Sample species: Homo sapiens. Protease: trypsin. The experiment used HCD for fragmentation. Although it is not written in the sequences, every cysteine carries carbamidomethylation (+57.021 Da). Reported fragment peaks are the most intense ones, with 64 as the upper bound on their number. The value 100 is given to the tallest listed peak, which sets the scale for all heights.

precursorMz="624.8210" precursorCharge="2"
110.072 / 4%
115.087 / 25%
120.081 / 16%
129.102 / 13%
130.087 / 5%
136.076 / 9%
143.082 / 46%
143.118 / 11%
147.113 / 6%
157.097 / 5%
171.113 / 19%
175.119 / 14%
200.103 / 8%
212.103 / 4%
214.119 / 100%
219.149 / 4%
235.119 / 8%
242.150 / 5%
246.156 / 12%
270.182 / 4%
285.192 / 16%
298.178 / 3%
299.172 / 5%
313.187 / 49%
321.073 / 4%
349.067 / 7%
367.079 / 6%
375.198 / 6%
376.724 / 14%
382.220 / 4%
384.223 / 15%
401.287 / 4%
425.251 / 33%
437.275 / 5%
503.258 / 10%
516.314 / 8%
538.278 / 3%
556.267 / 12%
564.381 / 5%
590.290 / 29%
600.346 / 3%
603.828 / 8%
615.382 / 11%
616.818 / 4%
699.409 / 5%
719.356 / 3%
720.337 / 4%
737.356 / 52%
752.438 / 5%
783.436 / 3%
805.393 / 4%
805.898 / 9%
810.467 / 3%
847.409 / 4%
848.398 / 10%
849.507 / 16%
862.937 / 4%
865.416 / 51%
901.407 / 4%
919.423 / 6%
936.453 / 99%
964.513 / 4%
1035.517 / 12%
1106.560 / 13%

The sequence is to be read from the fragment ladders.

The 2+ precursor ion, m/z 624.8210, has neutral mass 1247.627 Da.

Take water plus a proton (19.018) as the start and read the y series from the C-terminus:
y1 175.119: +156.101 = R
y2 246.156: +71.037 = A
y3 375.198: +129.042 = E
y4 503.258: +128.060 = Q
y5 590.290: +87.032 = S
y6 737.356: +147.066 = F
y7 865.416: +128.060 = Q
y8 936.453: +71.037 = A
y9 1035.517: +99.064 = V
y10 1106.560: +71.043 = A
Mass difference, last y ion to MH+: 142.07 = maybe A + A

Beginning at a proton (1.007), read the b ions from the N-terminus:
b? 143.082: +142.075 = maybe A + A
b? 214.119: +71.037 = A
b? 313.187: +99.068 = V
b? 384.223: +71.036 = A

From these steps alone: [142.075 Da]AVAQFSQEAR.

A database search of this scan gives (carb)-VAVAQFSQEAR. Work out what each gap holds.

Gap 142.075 -> (carb)-V (142.074)
Calculated mass 1247.626 Da; observed 1247.627 Da.

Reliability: confident, 99%
Interpreted peaks: 175.119 y1; 246.156 y2; 375.198 y3; 503.258 y4; 590.290 y5; 737.356 y6; 865.416 y7; 936.453 y8; 1035.517 y9; 1106.560 y10; 143.082 b1; 214.119 b2; 313.187 b3; 384.223 b4; 720.337 y6-NH3; 847.409 y7-H2O; 919.423 y8-NH3; 115.087 a1; 285.192 a3; 143.118 internal AV-CO; 171.113 internal AV; 200.103 internal AQ; 242.150 internal AVA; 299.172 internal VAQ; 120.081 imm(F)